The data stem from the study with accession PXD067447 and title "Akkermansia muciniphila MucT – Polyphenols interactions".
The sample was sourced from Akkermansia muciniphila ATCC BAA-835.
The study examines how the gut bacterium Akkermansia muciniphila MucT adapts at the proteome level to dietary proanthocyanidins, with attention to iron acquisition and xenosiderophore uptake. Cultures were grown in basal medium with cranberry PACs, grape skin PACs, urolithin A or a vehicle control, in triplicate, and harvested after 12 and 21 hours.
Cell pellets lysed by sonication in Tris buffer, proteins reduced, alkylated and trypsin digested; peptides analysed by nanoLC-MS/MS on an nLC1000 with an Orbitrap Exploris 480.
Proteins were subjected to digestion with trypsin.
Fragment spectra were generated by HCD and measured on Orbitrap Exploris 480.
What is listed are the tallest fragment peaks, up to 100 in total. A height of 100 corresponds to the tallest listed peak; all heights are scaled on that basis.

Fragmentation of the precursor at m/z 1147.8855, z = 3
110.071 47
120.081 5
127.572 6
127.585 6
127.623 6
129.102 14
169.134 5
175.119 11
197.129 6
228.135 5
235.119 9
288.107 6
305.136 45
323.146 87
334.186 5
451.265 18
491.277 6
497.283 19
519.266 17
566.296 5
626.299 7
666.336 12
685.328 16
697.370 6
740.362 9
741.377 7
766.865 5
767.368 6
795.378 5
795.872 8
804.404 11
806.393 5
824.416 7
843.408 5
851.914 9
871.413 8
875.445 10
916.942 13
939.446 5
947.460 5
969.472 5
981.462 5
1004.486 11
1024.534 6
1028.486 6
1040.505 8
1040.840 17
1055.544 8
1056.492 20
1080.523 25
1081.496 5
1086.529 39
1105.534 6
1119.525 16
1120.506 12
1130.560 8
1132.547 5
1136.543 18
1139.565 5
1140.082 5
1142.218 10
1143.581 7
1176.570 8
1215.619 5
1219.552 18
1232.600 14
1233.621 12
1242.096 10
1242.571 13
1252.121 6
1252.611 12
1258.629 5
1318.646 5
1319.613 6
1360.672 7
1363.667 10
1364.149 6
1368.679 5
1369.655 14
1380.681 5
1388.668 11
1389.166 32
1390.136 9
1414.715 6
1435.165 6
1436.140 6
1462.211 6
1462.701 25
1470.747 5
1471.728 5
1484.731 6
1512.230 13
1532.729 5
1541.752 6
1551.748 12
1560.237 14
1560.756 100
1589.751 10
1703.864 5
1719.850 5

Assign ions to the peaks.
y1 +R (175.119), y3 +LY (451.265), y4 +D (566.296), y6 +HT (804.404), y7 +A (875.445), y8 +E (1004.486), y9 +D (1119.525), y10 +L (1232.600), y11 +H (1369.655), y11++ (685.328), y12 +Y (1532.729), y12++ (766.865), y13 +G (1589.751), y13++ (795.378), y14++ +I (851.914), y21++ (1252.121), y24++ +GTD (1388.668), y25++ +F (1462.211), y27++ +PV (1560.237), b3 +GQH (323.146), b5 +PV (519.266), b6 +F (666.336), b8 +GT (824.416), b9 +D (939.446), b10 +T (1040.505), b13 +QTV (1368.679), b14++ +L (741.377), b20++ (1105.534), b24++ (1319.613), y14-NH3++ (843.408), y27-NH3++ (1551.748), b3-H2O (305.136), b8-H2O (806.393), b12-H2O++ (626.299), b19-NH3++ (1028.486), a5 (491.277), parent-NH3+++ (1142.218), internal-PV-CO (169.134), internal-PV (197.129), internal-HP (235.119), immonium H (110.071), immonium F (120.081), y12++ 13C (767.368), y24++ 13C (1389.166)

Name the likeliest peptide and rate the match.
GQHPVFGTDTQTVLEEIGYHLDEAHTDLYR [confident]

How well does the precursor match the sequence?
That is an error of +2.1 ppm, since the calculated m/z is 1147.8830.

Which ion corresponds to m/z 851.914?
That's y14++ at m/z 851.914, in other words the last 14 residues (IGYHLDEAHTDLYR), charge 2+.